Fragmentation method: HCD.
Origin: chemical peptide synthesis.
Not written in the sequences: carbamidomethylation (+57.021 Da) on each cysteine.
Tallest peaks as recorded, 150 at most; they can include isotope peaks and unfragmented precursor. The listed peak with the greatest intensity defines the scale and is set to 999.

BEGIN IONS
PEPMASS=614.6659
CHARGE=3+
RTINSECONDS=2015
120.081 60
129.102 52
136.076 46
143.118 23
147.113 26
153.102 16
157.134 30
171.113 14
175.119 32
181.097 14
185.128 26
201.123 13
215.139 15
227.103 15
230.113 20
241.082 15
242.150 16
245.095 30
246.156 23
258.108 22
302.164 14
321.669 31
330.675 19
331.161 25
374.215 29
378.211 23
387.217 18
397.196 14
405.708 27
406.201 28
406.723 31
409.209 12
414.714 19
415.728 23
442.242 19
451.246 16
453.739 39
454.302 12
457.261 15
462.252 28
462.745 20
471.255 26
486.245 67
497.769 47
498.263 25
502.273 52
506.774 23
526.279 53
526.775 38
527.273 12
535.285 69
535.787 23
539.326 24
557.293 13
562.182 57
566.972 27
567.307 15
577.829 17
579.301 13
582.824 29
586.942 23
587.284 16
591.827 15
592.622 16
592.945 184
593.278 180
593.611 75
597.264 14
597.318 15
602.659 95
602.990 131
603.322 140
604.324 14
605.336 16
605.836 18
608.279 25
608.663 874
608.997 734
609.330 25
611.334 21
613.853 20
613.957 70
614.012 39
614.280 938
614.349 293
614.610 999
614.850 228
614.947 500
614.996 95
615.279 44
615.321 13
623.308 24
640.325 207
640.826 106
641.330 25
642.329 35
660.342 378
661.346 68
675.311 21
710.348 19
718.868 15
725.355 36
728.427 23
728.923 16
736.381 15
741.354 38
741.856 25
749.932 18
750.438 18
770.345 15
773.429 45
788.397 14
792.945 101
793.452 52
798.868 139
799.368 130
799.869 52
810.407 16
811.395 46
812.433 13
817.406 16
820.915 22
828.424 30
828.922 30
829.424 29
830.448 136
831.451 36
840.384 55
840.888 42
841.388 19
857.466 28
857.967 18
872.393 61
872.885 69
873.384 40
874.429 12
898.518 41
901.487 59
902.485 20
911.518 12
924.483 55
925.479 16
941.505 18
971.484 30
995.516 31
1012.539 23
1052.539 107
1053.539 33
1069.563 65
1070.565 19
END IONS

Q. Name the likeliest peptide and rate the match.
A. QEEARLTLAGLGTQQAR (very high, 99%)

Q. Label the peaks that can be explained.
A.
ion	m/z
int(GL-CO)	143.118
int(LA-CO)	157.134
int(GL)	171.113
y1	175.119
int(LA)	185.128
int(LT)	215.139
a2	230.113
b2-NH3	241.082
int(LAG)	242.150
y2	246.156
b2	258.108
y5²⁺	302.164
y6-H2O²⁺	321.669
y6²⁺	330.675
y3	374.215
y7-H2O²⁺	378.211
y7²⁺	387.217
b7-H2O²⁺	405.708
b7-NH3²⁺	406.201
y8-H2O²⁺	406.723
b7²⁺	414.714
y8²⁺	415.728
y9-H2O²⁺	442.242
y9²⁺	451.246
b8-H2O²⁺	462.252
b8-NH3²⁺	462.745
b8²⁺	471.255
b9-H2O²⁺	497.769
b9-NH3²⁺	498.263
y4	502.273
b9²⁺	506.774
b10-H2O²⁺	526.279
b10²⁺	535.285
b10²⁺ 13C	535.787
b11-H2O²⁺	582.824
b11²⁺	591.827
b5-NH3	597.264
p-H2O³⁺	608.663
p-H2O³⁺ 13C	608.997
p-H2O³⁺ 13C2	609.330
b12-H2O²⁺	611.334
y6-H2O	642.329
y6	660.342
y6 13C	661.346
b6-NH3	710.348
y14²⁺	728.427
y14²⁺ 13C	728.923
y7	773.429
y15²⁺	792.945
y15²⁺ 13C	793.452
b7-H2O	810.407
b7-NH3	811.395
y8-H2O	812.433
b7	828.424
b7 13C	829.424
y8	830.448
y8 13C	831.451
y16²⁺	857.466
y16²⁺ 13C	857.967
y9	901.487
y9 13C	902.485
b8-NH3	924.483
b8-NH3 13C	925.479
b8	941.505
b9-NH3	995.516
b9	1012.539
b10-NH3	1052.539
b10-NH3 13C	1053.539
b10	1069.563
b10 13C	1070.565

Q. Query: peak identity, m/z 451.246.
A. You are looking at y9²⁺ at m/z 451.246, which corresponds to the last 9 residues (AGLGTQQAR), charge 2+.

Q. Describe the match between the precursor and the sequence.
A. The deviation from the calculated m/z of 614.6658 is +0.2 ppm.